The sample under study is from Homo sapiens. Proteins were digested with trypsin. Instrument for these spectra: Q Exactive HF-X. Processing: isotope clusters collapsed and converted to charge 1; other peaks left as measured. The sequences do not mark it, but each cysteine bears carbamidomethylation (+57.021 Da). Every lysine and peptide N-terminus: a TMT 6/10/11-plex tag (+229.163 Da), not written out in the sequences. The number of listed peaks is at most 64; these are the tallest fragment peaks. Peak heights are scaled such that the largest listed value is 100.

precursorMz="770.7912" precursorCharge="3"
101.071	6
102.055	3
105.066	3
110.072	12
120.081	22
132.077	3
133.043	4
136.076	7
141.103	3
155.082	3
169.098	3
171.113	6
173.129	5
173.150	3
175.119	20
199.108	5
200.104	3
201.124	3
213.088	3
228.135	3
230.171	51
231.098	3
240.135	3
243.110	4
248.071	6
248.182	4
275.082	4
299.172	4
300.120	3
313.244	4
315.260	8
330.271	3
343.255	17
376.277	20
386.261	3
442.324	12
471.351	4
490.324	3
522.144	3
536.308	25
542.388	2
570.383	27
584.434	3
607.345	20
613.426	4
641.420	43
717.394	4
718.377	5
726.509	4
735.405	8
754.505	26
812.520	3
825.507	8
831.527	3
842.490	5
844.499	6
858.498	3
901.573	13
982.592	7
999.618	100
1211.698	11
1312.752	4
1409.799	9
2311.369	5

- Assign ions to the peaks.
  175.12 → y1 +R
831.53 → y5
999.62 → y7 +PA
1211.70 → y9 +PD
1312.75 → y10 +T
1409.80 → y11 +P
343.26 → b1 +L
442.32 → b2 +V
570.38 → b3 +Q
641.42 → b4 +A
754.51 → b5 +I
901.57 → b6 +F
982.59 → y7-NH3
315.26 → a1
542.39 → a3
613.43 → a4
726.51 → a5
141.10 → int PA-CO
169.10 → int PA
171.11 → int PT-CO
199.11 → int PT
200.10 → int QA
213.09 → int PD
228.14 → int VQ
240.14 → int PAA
299.17 → int VQA
471.35 → int LK
825.51 → int PAALKD
101.07 → imm(Q)
120.08 → imm(F)
230.17 → tag ion

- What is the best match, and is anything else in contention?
  LVQAIFPTPDPAALKDR
Probability correct: 99%